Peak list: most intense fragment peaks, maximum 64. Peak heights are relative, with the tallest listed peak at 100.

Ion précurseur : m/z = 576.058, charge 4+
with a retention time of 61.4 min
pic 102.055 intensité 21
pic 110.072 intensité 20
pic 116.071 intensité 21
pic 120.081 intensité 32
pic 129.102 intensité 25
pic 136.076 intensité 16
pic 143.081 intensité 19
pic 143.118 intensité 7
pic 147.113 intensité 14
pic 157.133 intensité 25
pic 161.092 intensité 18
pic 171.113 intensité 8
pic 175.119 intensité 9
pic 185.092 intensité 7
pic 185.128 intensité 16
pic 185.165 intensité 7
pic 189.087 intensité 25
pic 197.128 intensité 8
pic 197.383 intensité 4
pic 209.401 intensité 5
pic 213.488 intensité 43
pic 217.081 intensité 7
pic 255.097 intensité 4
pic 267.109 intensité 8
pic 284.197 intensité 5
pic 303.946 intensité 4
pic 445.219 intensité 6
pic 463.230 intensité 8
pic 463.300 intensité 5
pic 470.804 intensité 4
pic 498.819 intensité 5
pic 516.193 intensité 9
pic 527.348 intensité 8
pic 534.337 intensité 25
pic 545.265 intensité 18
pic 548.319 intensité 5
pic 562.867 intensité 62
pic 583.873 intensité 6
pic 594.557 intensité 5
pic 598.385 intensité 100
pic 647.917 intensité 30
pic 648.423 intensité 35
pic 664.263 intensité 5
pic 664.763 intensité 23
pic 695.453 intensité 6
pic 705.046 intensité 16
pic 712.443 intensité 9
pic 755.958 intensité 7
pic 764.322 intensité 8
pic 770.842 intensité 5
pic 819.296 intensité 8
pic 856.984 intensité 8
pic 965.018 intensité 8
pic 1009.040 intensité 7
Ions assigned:
147.113,y1+
470.804,y8++
527.348,y9++
562.867,y10++
598.385,y11++
647.917,y12++
712.443,y13++
755.958,y14++
856.984,y16++
965.018,y18++
705.046,y20+++
189.087,b2+
129.102,y1-H2O+
161.092,a2+
516.193,int. PSSED
102.055,imm E
648.423,y12++ M+1
Potential peptides:
1. STPSSEDSSEVAALSALRPLRK, very high, 99%
Modifications: none; Molecular formula: C96H165N29O36; Cleavages seen: 11 of 21; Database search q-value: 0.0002; Source protein: Codanin-1 (Cdan1, Q8CC12); Location: 25-46

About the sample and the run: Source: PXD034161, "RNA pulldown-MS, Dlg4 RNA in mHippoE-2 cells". Sample source (organism): Mus musculus. The sample: strain: mHippoE-2; material: hippocampal cell line lysate; extract: RNA pulldown, streptavidin-agarose, biotin elution. Enzyme: trypsin. Data were collected on Q Exactive HF.